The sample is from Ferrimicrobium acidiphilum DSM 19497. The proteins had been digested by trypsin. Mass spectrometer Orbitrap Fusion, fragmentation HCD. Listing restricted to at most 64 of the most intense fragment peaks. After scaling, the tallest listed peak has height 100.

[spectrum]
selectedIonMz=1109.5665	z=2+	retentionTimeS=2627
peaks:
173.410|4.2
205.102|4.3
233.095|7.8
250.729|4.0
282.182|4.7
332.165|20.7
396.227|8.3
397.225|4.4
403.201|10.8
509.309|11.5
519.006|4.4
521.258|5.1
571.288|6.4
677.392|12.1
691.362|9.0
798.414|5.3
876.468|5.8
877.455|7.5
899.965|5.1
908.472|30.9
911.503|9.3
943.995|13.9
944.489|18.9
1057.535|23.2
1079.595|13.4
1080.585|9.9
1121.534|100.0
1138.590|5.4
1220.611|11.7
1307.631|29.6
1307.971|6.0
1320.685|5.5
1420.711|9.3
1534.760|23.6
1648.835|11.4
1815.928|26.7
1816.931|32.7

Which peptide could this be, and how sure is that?
TMVAPALNLSVPM(ox)WGLSGTEK
Certainty: 0.85
Close rivals: TMVAPALNLSVP(ox)MWGLSGTEK (confidence 0.05); TMVAPALNLSVPMW(ox)GLSGTEK (confidence 0.05)
Localization is not certain.

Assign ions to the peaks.
205.102 a2, 233.095 b2, 282.182 PAL internal, 332.165 b3, 396.227 PALN internal, 403.201 b4, 509.309 PALNL internal, 521.258 y5, 571.288 b6, 691.362 y7, 798.414 b8, 876.468 y17-CH4SO²⁺, 899.965 y17-NH3²⁺, 908.472 y17²⁺, 911.503 b9, 943.995 y18²⁺, 944.489 y18²⁺ iso1, 1057.535 y10-CH4SO, 1079.595 b11-H2O, 1080.585 b11-NH3, 1121.534 y10, 1220.611 y11, 1307.631 y12, 1420.711 y13, 1534.760 y14, 1815.928 y17, 1816.931 y17 iso1